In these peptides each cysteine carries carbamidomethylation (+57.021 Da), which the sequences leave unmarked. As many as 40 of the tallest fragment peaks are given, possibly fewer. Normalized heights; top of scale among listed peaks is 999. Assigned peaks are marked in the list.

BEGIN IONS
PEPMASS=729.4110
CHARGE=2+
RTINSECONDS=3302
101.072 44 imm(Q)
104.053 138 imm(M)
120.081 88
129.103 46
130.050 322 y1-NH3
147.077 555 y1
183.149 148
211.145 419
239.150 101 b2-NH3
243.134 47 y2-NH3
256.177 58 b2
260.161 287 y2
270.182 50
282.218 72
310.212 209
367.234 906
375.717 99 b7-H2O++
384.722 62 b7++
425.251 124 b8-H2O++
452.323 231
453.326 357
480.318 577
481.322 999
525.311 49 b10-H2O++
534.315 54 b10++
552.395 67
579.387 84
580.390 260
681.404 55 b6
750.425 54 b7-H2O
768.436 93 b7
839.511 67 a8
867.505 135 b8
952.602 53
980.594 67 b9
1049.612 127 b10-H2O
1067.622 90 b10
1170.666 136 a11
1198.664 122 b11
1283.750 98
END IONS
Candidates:
- VRPTVQSVLSMLQ [99%]
Calculated mass: 1456.8072 Da | Mass error: +0.2 ppm | Intensity explained: 38% | Observed mass: 1456.807 Da | Order not fixed by the main ion series: V1-R2, P3-Q6

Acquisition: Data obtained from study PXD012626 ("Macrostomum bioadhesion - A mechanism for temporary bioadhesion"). The origin of the sample is Macrostomum lignano. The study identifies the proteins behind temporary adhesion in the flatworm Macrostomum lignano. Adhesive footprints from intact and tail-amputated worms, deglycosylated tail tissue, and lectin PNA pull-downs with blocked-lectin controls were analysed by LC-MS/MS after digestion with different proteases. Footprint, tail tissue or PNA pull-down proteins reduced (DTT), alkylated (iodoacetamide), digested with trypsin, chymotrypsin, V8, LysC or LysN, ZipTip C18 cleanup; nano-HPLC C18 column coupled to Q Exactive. Sample conditions: strain: DV1. Digestion was done with trypsin. Peptides were fragmented with HCD and the spectra were recorded on Q Exactive.